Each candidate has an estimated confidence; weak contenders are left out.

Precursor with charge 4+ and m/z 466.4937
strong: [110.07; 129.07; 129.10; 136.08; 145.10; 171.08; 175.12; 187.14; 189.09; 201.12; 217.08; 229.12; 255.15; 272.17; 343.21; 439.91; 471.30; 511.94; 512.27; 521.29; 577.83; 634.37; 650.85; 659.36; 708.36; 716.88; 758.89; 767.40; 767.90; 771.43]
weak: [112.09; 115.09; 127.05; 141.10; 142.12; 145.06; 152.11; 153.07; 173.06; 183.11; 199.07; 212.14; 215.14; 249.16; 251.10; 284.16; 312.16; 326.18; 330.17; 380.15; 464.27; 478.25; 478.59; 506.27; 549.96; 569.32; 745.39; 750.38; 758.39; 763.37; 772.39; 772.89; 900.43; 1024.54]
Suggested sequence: TDLTDYLNRHYKAPR
Conf.: 0.99
Chemical formula: C82H127N25O25 | Precursor error: +1.2 ppm | Share of listed intensity explained: 82% | Cleavages seen: 13 of 14 | Protein: Cytochrome b-c1 complex subunit 1, mitochondrial (Uqcrc1, Q9CZ13) | Protein positions: 214-228 | Protein's organism: Mus musculus | Measured neutral mass: 1861.946 Da | Stretches of unproven order: T1-D2
Peak identities: 175.12: y1 +R, 272.17: y2 +P, 343.21: y3 +A, 471.30: y4 +K, 634.37: y5 +Y, 771.43: y6 +H, 464.27: y7++ +R, 521.29: y8++ +N, 577.83: y9++ +L, 659.36: y10++ +Y, 439.91: y10+++, 716.88: y11++ +D, 478.25: y11+++, 767.40: y12++ +T, 511.94: y12+++, 217.08: b2 +TD, 330.17: b3 +L, 255.15: y2-NH3, 326.18: y3-NH3, 1024.54: y8-NH3, 569.32: y9-NH3++, 650.85: y10-NH3++, 708.36: y11-NH3++, 758.39: y12-H2O++, 758.89: y12-NH3++, 199.07: b2-H2O, 312.16: b3-H2O, 189.09: a2, 187.14: internal LT-CO, 201.12: internal DL-CO, 215.14: internal LT, 229.12: internal DL, 380.15: internal TDY, 110.07: immonium H, 112.09: immonium R-NH3, 136.08: immonium Y, 478.59: y11+++ M+1, 512.27: y12+++ M+1, 767.90: y12++ M+1

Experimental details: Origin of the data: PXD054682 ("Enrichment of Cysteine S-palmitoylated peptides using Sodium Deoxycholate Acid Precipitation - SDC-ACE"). Species listed for the study: Acyrthosiphon pisum and Mus musculus. Recorded for this sample: material: tissue membrane protein fraction (pooled TMT mix of six tissues); tmt channels: kidney, heart, brain, liver, brown adipose tissue, white adipose tissue (2 replicates each), tissue mixture; extract: SDC-ACE enriched de-palmitoylated peptides; method: TMTpro labelling, high pH RP fractionation, Orbitrap Exploris 480, HCD; fraction: high pH fraction 01. Digestion of the proteins employed trypsin. The method of fragmentation was HCD.